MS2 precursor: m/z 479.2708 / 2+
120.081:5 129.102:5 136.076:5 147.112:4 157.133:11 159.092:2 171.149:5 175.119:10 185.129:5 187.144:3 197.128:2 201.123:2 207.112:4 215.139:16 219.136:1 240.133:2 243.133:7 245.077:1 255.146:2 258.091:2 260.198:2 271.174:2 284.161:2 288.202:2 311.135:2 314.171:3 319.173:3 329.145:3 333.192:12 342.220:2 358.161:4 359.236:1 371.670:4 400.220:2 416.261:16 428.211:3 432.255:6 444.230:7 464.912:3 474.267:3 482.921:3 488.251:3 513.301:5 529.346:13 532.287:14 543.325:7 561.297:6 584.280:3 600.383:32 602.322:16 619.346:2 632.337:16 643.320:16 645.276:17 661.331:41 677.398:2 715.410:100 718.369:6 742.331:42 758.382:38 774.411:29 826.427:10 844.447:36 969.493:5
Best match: LEDALGALR (confidence 0.99)
Mods: none | Chemical formula: C41H72N12O14 | Theoretical neutral mass: 956.5291 Da | Cleavages seen: 8 of 8 | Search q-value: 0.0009 | Protein: Uncharacterized protein (CHLRE_16g696000v5, A0A2K3CS95) | Protein positions: 558-566 | Organism: Chlamydomonas reinhardtii
Identified fragments: y1+ (175.119) | a2+ (215.139) | b2+ (243.133) | y2-NH3+ (271.174) | y2+ (288.202) | b3+ (358.161) | y3+ (359.236) | y4+ (416.261) | y5+ (529.346) | y6+ (600.383) | y7+ (715.410) | y8+ (844.447)

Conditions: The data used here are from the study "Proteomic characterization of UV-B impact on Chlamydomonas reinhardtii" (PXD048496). Derived from Chlamydomonas reinhardtii. The sample: material: cells, membrane-enriched pellet; treatment: UV-B; time: 16 h; medium: High Salt Medium. The proteins underwent trypsin digestion. The measurements were made on Q Exactive HF.